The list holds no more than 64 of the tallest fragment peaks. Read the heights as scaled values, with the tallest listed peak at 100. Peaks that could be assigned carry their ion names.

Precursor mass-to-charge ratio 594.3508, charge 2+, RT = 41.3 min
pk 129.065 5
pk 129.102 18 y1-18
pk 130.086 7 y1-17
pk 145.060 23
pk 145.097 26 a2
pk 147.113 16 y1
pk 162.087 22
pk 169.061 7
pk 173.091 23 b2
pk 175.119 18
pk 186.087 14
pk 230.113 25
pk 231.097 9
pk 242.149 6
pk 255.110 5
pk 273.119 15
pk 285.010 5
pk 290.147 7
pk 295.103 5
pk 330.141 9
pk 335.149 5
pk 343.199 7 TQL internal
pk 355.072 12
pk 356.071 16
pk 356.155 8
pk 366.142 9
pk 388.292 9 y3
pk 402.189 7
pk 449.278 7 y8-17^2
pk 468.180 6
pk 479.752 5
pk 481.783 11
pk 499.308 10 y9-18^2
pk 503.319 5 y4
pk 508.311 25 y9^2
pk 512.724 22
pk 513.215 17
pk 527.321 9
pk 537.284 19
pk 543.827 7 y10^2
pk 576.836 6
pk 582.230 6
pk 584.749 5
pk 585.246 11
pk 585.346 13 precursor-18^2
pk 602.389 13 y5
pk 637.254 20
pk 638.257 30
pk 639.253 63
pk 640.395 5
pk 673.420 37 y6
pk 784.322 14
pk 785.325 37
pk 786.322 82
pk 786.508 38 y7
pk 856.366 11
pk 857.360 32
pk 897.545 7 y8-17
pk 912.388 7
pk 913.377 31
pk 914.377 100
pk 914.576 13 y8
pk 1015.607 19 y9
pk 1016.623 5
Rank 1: TATQLAVDKIK (0.99)
Elemental formula: C52H94N14O17 | Theoretical neutral mass: 1186.6921 Da | Share of listed intensity explained: 28% | Backbone bonds with an ion: 9 of 10 | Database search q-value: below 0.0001 | Measured neutral mass: 1186.687 Da | Residues whose order the peaks leave open: K9-I10

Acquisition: Sampled organism(s): Cricetulus griseus. Sample conditions: strain: CHO-K1 (monoclonal antibody producing); material: cells; medium: SFM-II; treatment: temperature shift to 31 °C. Protein cleavage by trypsin. Instrument = Orbitrap Eclipse; fragmentation = HCD.